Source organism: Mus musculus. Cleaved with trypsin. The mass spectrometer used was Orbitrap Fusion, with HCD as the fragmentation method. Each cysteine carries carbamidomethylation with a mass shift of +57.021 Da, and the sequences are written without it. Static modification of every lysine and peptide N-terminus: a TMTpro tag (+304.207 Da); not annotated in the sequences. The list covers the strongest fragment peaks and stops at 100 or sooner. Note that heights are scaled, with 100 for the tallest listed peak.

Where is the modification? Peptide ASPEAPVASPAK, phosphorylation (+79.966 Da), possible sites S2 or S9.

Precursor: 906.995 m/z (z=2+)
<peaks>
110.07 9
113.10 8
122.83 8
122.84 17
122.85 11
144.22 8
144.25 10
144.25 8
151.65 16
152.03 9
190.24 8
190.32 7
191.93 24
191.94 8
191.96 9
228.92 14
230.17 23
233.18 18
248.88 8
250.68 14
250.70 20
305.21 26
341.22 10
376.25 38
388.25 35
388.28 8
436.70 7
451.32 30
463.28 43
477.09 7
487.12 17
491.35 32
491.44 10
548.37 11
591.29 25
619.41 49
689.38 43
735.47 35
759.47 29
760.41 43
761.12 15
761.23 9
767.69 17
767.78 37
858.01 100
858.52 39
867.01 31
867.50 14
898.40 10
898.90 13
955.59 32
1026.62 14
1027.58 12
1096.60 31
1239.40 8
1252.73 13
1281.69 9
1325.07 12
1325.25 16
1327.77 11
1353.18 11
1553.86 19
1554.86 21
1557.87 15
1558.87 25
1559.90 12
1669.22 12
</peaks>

So it is S9: ASPEAPVAS[+79.9663]PAK. Take b2 at 463.28, b4 at 689.38 and b5 at 760.41: this evidence fits S9 and not S2.

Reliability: 0.99
Fragment ions:
| m/z | ion |
|---|---|
| 305.21 | cleaved tag |
| 376.25 | b1 |
| 451.32 | y1 |
| 463.28 | b2 |
| 619.41 | y3 |
| 689.38 | b4 |
| 759.47 | y5-H3PO4 |
| 760.41 | b5 |
| 858.01 | parent-H3PO4 2+ |
| 955.59 | y7-H3PO4 |
| 1026.62 | y8-H3PO4 |
| 1027.58 | b8 |
| 1096.60 | b9-H3PO4 |
| 1252.73 | y10-H3PO4 |